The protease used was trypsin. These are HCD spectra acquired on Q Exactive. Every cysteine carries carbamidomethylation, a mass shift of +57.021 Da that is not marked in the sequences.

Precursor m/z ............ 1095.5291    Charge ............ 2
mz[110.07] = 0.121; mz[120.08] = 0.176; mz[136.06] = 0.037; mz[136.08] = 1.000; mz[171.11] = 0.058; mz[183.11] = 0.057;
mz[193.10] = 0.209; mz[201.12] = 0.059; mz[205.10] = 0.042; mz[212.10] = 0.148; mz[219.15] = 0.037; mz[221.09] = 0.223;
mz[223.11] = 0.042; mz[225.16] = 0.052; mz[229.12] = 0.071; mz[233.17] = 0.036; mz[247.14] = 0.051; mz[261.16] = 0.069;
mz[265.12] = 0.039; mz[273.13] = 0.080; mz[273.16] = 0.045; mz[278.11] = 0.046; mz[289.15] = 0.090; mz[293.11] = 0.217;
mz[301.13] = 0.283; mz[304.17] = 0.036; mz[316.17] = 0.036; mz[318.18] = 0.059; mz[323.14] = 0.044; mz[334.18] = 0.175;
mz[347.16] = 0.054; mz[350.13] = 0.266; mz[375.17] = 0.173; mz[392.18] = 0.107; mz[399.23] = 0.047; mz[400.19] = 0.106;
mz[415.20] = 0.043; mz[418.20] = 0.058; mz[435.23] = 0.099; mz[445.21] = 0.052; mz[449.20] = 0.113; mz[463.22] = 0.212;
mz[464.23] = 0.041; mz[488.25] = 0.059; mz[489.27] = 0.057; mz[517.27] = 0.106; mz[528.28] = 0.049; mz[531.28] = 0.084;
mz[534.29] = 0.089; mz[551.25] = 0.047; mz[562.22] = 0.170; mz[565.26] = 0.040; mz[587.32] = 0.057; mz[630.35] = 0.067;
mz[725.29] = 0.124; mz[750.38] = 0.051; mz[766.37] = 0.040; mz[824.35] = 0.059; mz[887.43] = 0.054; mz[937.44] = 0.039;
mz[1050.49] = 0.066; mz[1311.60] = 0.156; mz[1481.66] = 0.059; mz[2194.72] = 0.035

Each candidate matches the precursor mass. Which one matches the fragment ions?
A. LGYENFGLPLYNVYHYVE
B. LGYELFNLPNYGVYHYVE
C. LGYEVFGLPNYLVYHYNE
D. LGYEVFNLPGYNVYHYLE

LGYEVFGLPNYLVYHYNE (C). A count of matched b and y ions gives 3 for A, 3 for B, 9 for C and 4 for D.

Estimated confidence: very strong, 99%
Peak annotations: H immonium = 110.07 | F immonium = 120.08 | Y immonium = 136.08 | b2 = 171.11 | internal-VFG = 304.17 | b3-H2O = 316.17 | internal-FGL = 318.18 | b3 = 334.18 | internal-GYE = 350.13 | internal-PNY = 375.17 | internal-YEV = 392.18 | a4 = 435.23 | b4-H2O = 445.21 | internal-GYEV = 449.20 | b4 = 463.22 | internal-LPNY = 488.25 | y4 = 562.22 | internal-PNYLV = 587.32 | y5 = 725.29 | internal-PNYLVY = 750.38 | b7 = 766.37 | y6 = 824.35 | y7 = 937.44 | y10 = 1311.60